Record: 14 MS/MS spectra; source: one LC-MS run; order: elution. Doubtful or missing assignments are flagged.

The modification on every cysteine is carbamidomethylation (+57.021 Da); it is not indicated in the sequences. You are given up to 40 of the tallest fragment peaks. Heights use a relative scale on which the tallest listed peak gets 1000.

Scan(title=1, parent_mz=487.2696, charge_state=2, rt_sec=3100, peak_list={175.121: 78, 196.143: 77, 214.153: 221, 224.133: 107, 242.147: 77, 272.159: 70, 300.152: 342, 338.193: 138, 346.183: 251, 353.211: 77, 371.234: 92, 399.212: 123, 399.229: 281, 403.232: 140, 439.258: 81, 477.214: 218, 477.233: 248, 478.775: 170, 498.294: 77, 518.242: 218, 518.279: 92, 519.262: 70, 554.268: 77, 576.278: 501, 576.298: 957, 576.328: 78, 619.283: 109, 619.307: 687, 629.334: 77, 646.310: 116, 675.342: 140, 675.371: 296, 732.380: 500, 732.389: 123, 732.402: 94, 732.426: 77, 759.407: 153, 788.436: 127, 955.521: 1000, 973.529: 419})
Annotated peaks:
y1: 175.121
y3: 403.232
y5: 619.307
y6: 732.389
b2: 242.147
b4-NH3: 439.258
a2: 214.153
prec: 973.529
Best match: QIITDLDR
Match confidence: 0.60
Other candidates: none in contention

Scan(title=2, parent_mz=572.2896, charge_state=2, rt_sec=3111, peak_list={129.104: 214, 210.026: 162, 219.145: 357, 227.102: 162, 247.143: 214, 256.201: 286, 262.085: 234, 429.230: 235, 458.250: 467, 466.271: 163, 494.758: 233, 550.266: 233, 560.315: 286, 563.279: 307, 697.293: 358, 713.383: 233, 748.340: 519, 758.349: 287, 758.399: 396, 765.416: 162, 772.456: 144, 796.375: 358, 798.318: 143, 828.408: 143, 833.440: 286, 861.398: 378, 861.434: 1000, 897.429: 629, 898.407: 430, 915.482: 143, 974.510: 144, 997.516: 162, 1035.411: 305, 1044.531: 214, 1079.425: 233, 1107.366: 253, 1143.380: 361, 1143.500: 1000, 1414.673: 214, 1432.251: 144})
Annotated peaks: none made
Best match: unknown

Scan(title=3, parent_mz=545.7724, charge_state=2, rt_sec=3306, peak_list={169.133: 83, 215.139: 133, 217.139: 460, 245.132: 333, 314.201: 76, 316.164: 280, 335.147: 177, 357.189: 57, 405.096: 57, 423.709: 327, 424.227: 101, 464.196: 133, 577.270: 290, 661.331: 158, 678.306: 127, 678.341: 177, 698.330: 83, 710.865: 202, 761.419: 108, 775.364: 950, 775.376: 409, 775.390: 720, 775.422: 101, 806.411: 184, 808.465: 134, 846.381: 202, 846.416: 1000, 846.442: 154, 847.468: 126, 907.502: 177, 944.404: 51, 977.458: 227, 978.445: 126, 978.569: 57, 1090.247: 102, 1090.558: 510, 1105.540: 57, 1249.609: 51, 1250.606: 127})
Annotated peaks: none made
Best match: no confident match

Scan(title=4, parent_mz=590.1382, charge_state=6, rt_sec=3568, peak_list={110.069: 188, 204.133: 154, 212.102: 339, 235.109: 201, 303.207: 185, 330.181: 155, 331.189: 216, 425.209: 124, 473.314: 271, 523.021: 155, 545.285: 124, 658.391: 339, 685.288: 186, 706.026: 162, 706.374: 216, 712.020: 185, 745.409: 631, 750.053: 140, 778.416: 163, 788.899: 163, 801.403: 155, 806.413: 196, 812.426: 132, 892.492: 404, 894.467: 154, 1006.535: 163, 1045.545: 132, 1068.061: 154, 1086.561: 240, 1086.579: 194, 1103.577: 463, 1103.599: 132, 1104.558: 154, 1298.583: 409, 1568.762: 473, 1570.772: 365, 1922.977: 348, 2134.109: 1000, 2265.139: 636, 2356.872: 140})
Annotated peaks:
y2: 204.133
y3: 303.207
y5: 473.314
y7: 658.391
y8: 745.409
y9: 892.492
y10: 1006.535
y11: 1103.577
b7: 806.413
b16: 1922.977
b18: 2134.109
b18+++: 712.020
b19: 2265.139
y11-NH3: 1086.561
a7: 778.416
internal-PN: 212.102
internal-FS: 235.109
Imm-H: 110.069
Best match: HPLPHSHPHLQRPM[Oxidation]LQPNMPAPNFSGQAVVGK
Match confidence: 0.75
Other candidates: HPLPHSHPHLQRPMLQPNM[Oxidation]PAPNFSGQAVVGK (confidence 0.15)
The fragments leave the site open.

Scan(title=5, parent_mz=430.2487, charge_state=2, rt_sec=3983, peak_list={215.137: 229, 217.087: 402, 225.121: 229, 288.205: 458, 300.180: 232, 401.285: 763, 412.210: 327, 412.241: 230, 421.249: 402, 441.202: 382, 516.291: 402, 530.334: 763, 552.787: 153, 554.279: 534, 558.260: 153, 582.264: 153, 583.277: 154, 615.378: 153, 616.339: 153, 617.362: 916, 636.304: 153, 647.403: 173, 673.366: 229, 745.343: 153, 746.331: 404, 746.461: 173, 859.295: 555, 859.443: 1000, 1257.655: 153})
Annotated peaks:
y2: 288.205
y3: 401.285
y4: 530.334
y5: 617.362
y5-H2O++: 300.180
b2-H2O: 225.121
b4-H2O: 441.202
b5-H2O: 554.279
a2: 215.137
prec-H2O++: 421.249
Best match: ELSELLR
Match confidence: 0.90
Other candidates: none in contention

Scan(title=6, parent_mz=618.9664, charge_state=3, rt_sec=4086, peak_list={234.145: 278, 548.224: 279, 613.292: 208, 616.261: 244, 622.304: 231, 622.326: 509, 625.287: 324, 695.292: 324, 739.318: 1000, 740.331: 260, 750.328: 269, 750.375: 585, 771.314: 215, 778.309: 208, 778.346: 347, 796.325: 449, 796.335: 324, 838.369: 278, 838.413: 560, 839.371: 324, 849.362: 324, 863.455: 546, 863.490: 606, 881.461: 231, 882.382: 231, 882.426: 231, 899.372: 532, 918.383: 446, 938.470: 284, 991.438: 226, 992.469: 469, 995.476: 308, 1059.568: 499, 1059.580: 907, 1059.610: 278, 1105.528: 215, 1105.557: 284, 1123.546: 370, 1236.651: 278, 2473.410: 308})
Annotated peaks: none made
Best match: none found

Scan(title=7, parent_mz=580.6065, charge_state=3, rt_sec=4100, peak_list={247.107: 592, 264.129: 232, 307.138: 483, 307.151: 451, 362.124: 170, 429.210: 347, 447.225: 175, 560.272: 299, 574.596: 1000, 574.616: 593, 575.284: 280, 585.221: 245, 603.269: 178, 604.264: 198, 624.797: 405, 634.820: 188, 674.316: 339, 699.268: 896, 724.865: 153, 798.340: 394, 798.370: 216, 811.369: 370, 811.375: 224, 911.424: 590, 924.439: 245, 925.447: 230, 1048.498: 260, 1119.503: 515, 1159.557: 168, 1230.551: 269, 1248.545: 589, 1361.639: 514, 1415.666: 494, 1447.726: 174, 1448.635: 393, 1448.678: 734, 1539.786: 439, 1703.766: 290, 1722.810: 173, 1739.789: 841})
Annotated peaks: none made
Best match: unassigned

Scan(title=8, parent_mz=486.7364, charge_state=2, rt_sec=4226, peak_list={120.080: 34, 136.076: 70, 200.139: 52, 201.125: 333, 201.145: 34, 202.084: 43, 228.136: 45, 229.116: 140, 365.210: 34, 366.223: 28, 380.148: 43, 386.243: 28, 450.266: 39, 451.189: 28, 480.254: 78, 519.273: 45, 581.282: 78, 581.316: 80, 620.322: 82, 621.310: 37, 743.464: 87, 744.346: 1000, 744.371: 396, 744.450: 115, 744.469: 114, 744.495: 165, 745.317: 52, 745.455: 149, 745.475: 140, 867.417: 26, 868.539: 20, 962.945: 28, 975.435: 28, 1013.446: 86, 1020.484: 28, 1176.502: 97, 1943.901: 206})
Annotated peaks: none made
Best match: no peptide assigned

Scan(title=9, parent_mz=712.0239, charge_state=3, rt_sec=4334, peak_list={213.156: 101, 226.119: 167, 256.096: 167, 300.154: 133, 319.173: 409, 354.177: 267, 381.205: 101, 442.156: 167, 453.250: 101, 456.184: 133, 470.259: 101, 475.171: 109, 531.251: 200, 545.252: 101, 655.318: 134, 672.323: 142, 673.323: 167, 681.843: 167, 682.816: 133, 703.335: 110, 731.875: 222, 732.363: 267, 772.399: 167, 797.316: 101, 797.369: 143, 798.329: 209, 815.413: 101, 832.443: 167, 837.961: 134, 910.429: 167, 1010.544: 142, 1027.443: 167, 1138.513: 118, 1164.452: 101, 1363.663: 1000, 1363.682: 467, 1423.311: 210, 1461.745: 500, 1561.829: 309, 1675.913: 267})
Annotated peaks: none made
Best match: unassigned

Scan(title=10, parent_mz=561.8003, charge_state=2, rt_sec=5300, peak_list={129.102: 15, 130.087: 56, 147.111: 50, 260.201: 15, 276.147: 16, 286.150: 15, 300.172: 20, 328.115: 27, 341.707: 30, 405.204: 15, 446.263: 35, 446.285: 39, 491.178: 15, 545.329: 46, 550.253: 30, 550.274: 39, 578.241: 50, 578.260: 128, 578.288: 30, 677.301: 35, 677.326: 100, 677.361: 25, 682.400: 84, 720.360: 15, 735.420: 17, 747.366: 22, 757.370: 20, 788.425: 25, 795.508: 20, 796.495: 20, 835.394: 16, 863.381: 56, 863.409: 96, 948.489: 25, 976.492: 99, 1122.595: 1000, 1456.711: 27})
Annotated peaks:
y1: 147.111
y2: 260.201
y5: 682.400
y5++: 341.707
b3: 328.115
b5: 578.260
b6: 677.326
b7: 863.409
b8: 976.492
y1-H2O: 129.102
y1-NH3: 130.087
prec: 1122.595
Best match: [Gln->pyro-Glu]-QSELHVWIK
Match confidence: 0.95
Other candidates: none in contention

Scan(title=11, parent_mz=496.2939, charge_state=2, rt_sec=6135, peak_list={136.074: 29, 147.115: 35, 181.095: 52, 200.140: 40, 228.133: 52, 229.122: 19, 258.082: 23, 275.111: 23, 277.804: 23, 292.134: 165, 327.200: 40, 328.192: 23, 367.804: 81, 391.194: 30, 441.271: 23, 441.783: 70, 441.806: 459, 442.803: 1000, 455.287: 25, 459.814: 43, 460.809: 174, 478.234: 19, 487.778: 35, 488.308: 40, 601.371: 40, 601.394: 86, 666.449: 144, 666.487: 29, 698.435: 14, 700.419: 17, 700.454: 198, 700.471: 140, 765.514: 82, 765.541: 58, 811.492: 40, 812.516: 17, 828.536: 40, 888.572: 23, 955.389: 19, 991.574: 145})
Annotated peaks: none made
Best match: no reliable match

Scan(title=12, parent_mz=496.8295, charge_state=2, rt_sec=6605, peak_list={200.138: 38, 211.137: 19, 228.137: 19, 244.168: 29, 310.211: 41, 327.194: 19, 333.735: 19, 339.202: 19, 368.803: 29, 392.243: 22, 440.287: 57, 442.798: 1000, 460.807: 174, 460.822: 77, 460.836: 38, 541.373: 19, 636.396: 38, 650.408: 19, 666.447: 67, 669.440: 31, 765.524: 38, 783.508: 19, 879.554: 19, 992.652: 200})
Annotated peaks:
y2: 244.168
y5: 541.373
y6: 669.440
y8: 879.554
y8++: 440.287
b6: 636.396
prec: 992.652
Best match: LPLQALIPK
Match confidence: 0.80
Other candidates: none in contention

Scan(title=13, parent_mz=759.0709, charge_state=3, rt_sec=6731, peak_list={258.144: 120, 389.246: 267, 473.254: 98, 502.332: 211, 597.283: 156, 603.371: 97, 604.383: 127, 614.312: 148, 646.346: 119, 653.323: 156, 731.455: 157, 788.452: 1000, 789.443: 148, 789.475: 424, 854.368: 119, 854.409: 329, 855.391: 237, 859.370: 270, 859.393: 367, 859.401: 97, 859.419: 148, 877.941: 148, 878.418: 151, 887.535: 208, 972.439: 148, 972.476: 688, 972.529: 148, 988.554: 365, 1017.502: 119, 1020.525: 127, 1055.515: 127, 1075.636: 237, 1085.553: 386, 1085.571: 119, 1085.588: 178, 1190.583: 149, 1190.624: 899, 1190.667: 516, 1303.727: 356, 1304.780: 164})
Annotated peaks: none made
Best match: unidentified

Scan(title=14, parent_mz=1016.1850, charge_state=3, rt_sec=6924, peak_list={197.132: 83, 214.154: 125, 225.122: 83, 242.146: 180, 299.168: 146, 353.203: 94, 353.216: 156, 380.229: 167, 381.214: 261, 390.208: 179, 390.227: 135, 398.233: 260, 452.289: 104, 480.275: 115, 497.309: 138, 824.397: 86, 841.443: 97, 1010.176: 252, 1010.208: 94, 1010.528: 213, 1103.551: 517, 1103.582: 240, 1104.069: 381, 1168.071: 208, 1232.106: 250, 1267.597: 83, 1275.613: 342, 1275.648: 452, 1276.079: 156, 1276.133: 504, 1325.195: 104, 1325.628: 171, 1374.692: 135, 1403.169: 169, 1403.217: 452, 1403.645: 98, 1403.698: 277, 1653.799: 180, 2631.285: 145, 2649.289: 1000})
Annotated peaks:
y3: 390.208
y14: 1653.799
y19++: 1103.551
y20++: 1168.071
y21++: 1232.106
y22++: 1275.613
y23: 2649.289
y24++: 1374.692
y25++: 1403.217
b2: 242.146
b3: 299.168
b4: 398.233
b5: 497.309
b8: 841.443
y12-H2O: 1403.698
y23-H2O: 2631.285
b2-NH3: 225.122
b4-H2O: 380.229
b4-NH3: 381.214
b5-NH3: 480.275
a2: 214.154
prec-H2O+++: 1010.176
Best match: QIGVVSQEPNLLDMTLRENIAYGDNTR
Match confidence: 0.90
Other candidates: none in contention

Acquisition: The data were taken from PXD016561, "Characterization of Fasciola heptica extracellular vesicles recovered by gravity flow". Organism: Fasciola hepatica. Extracellular vesicles from 5 h adult worm excretory-secretory culture, concentrated by gravity flow dialysis (1000 kDa) and 0.2 µm filtered; in-solution trypsin digestion, C18 stage tip, nanoLC-ESI-MS/MS on Orbitrap Fusion, Mascot/Scaffold search. For digestion, trypsin was used.